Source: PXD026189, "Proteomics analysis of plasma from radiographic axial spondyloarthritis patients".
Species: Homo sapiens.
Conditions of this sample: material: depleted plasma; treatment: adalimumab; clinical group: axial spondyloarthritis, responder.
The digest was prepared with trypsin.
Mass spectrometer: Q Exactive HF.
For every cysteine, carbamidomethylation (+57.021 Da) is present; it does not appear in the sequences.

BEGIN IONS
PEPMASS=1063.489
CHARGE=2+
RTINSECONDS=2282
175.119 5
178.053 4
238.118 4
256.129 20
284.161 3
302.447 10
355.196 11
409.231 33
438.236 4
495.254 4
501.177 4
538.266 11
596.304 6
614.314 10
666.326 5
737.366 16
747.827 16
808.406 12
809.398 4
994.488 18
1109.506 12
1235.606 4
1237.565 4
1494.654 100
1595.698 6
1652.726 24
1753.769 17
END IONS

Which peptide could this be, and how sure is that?
ATTVTGTPCQDWAAQEPHR
Match confidence: 99%

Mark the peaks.
  175.12 y1
  256.13 b3-18
  355.20 b4-18
  409.23 y3
  501.18 internal-PCQD
  538.27 y4
  614.31 b7-18
  666.33 y5
  737.37 y6
  747.83 y12^2
  808.41 y7
  994.49 y8
  1109.51 y9
  1237.57 y10
  1494.65 y12
  1595.70 y13
  1652.73 y14
  1753.77 y15

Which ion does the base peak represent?
You are looking at y12 at m/z 1494.654, which corresponds to the last 12 residues (PCQDWAAQEPHR), charge 1+.

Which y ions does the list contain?
y1, y3, y4, y5, y6, y7, y8, y9, y10, y12, y13, y14 and y15.

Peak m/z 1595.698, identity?
m/z 1595.698, ion y13, the last 13 residues (TPCQDWAAQEPHR), charge 1+.